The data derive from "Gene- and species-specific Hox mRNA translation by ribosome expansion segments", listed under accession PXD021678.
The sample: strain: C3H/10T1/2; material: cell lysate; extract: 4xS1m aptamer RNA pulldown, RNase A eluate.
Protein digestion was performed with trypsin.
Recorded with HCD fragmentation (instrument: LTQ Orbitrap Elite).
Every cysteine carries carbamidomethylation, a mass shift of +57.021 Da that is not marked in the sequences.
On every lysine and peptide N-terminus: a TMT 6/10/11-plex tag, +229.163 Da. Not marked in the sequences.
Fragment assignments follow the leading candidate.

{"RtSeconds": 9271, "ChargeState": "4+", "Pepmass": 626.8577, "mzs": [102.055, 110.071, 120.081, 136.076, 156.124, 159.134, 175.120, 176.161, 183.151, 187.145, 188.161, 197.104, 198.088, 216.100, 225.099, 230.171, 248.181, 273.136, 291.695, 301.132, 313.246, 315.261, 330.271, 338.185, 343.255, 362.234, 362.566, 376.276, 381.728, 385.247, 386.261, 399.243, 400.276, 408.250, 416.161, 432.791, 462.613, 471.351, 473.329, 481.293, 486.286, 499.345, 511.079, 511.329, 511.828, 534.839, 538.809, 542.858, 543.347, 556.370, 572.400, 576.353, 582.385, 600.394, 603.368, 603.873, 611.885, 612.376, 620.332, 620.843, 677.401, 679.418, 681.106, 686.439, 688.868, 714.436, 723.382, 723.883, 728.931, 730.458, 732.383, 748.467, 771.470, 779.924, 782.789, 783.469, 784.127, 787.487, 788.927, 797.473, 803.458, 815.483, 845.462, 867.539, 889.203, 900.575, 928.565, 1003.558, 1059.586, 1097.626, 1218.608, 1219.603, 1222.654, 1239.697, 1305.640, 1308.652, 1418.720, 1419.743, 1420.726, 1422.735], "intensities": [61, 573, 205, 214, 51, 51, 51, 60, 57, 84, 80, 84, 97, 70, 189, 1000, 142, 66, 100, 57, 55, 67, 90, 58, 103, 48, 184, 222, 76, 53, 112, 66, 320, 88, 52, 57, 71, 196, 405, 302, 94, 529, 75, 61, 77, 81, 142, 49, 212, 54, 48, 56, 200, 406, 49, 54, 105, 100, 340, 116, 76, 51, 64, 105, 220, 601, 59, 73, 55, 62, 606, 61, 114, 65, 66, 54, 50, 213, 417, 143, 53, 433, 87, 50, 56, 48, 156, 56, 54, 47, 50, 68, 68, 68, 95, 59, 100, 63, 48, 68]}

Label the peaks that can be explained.
376.276 y1, 473.329 y2, 481.293 y6^2+, 538.809 y7^2+, 620.332 y8^2+, 688.868 y9^2+, 732.383 y10^2+, 788.927 y11^2+, 845.462 y12^2+, 343.255 b1, 400.276 b2, 499.345 b3, 600.394 b4, 714.436 b5, 815.483 b6, 928.565 b7, 603.368 y3-NH3, 1059.586 y7-NH3, 1222.654 y8-NH3, 723.382 y10-H2O^2+, 779.924 y11-H2O^2+, 582.385 b4-H2O, 797.473 b6-H2O, 315.261 a1, 471.351 a3, 572.400 a4, 686.439 a5, 787.487 a6, 900.575 a7, 197.104 internal-SH-CO, 198.088 internal-TN-H2O, 216.100 internal-TN, 225.099 internal-SH, 273.136 internal-HY-CO, 301.132 internal-HY, 338.185 internal-ISH, 110.071 H immonium, 120.081 F immonium, 136.076 Y immonium, 230.171 intact tag, 723.883 y10-H2O^2+ isotope

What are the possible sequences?
LGVTNTIISHYDGRQFPK (99%)

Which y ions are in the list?
y1, y2, y6, y7, y8, y9, y10, y11 and y12.